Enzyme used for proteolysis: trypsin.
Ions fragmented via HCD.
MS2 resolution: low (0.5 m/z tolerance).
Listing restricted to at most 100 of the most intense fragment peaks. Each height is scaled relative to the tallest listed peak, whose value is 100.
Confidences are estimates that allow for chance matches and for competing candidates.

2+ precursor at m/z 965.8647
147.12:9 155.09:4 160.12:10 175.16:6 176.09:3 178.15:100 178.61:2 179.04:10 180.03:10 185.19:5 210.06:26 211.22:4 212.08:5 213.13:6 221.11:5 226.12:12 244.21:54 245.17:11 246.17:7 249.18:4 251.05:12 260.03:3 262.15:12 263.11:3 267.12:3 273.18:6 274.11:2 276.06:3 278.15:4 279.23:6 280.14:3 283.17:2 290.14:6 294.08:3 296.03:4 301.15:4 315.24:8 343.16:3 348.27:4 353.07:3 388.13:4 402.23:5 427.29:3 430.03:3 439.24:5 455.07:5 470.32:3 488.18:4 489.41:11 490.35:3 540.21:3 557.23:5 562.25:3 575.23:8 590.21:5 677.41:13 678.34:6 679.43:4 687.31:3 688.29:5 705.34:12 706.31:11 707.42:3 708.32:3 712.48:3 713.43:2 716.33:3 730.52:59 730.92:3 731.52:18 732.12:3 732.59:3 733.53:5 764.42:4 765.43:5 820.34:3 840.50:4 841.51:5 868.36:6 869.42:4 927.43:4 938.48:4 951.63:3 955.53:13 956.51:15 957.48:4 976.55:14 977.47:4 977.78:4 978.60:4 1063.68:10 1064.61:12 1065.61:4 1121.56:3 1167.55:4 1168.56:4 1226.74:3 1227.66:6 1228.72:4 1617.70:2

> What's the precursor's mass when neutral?
That works out to 1929.715 Da: (m/z − 1.00728) × 2.

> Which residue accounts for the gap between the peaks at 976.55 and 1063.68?
Between the peaks lies a gap of 87.13, matching serine (S), for which the residue mass is 87.03.

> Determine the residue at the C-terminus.
That is lysine (K).

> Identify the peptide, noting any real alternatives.
1. DYC[+57.0215]EHYSPDC[+57.0215]DSSAPK, high

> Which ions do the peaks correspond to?
y2 (244.21); y9 (976.55); a5 (677.41); b7 (955.53); b5 (705.34); y2-H2O (226.12); b2-NH3 (262.15); a2 (251.05); y5 (489.41); y10 (1063.68); y1 (147.12); y3 (315.24); b6 (868.36); b2 (279.23); b3 (439.24); y4 (402.23); b6 iso1 (869.42); a6 (840.50); b9 (1167.55); y9 iso1 (977.47); y7 (764.42); a7 (927.43); b9 iso1 (1168.56); y11 (1226.74); a4 (540.21); y5 iso1 (490.35); b5-H2O (687.31)

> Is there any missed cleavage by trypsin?
Count: 0.

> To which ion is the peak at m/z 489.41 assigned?
Peak at m/z 489.41, assigned y5: the last 5 residues (SSAPK), charge 1+.

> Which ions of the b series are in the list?
b2, b3, b5, b6, b7 and b9.

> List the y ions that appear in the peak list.
y1, y2, y3, y4, y5, y7, y9, y10 and y11.